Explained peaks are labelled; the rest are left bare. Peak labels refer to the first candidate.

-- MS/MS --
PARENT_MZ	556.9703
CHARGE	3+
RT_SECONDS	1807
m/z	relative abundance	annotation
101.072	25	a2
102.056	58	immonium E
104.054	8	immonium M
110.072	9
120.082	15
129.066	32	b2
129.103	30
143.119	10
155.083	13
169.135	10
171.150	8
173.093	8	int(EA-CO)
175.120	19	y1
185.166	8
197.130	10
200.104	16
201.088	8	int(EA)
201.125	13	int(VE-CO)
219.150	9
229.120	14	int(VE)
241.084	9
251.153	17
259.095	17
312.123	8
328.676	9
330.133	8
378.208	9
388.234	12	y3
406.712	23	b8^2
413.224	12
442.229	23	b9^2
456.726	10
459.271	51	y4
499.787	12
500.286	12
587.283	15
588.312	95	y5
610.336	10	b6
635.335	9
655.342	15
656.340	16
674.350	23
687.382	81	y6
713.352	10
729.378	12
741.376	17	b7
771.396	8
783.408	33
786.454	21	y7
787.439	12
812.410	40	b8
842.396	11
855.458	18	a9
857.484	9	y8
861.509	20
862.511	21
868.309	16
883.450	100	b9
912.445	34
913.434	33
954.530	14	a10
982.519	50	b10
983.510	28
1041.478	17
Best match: GALRPDMAAVVEAVNR - near certain, 99%
PTMs: none; Bonds covered: 10 of 15; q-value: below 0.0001; Source protein: Bifunctional NAD(P)H-hydrate repair enzyme (nnrD, A0A4P6HJD6); Observed mass: 1667.889 Da; Order not fixed by the main ion series: G1-A2, L3-D6, V14-N15

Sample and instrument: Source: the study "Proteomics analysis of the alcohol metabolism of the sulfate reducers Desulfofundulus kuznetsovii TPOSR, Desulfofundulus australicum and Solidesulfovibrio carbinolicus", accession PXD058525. Experimental condition: material: cells; genotype: wild type; treatment: electron donor: methanol; dose: 20 mM; medium: sulfate basal medium with cobalt and vitamin B12; time: mid-exponential phase. The digestion used trypsin. Instrument: Orbitrap Exploris 480 (fragmentation by HCD).